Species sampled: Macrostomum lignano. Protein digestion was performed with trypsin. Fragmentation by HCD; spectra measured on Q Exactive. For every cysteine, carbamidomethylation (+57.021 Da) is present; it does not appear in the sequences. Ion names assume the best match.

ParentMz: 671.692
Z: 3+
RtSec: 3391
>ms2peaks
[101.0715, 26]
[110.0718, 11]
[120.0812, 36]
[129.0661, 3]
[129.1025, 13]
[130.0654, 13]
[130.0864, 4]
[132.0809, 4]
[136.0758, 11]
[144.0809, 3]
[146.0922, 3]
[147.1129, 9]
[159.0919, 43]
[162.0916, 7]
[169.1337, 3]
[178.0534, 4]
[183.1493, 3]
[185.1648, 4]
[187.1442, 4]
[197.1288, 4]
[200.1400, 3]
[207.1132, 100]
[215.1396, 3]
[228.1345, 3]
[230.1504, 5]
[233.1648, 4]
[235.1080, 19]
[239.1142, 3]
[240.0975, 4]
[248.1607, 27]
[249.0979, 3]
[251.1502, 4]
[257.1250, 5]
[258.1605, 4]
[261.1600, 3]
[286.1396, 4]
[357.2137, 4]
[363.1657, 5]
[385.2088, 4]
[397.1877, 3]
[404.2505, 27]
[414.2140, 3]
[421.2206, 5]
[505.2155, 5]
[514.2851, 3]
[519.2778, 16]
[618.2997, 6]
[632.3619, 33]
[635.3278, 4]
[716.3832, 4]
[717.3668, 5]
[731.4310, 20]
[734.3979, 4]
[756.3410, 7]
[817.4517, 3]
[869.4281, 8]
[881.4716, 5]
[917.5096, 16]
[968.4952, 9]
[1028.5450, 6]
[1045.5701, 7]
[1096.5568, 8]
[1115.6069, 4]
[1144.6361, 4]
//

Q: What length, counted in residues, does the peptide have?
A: Its length is 17 residues.

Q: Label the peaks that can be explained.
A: {"imm(Q)": 101.0715, "imm(H)": 110.0718, "imm(F)": 120.0812, "y1-H2O": 129.1025, "y1-NH3": 130.0864, "y1": 147.1129, "imm(W)": 159.0919, "int. VQ-CO": 200.1400, "a2": 207.1132, "int. VQ": 228.1345, "y2-H2O": 230.1504, "b2": 235.1080, "y2": 248.1607, "int. HL": 251.1502, "int. QQ": 257.1250, "int. LDG": 286.1396, "y7-H2O++": 357.2137, "b3": 363.1657, "int. VLDG": 385.2088, "y4": 404.2505, "int. VQW": 414.2140, "y9-H2O++": 514.2851, "y5": 519.2778, "y6": 632.3619, "y7": 731.4310, "b6": 756.3410, "b7": 869.4281, "y15-NH3++": 881.4716, "y8": 917.5096, "b8": 968.4952, "y9-NH3": 1028.5450, "y9": 1045.5701, "b9": 1096.5568, "y10": 1144.6361}

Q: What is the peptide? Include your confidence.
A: {"SFQQQHLVQWVLDGVTK": "99%"}

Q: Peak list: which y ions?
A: y1, y2, y4, y5, y6, y7, y8, y9 and y10.

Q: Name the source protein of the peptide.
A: ATP synthase subunit b (A0A1I8IAH4), residues 409 to 425; it is shared, with other genes numbering 4.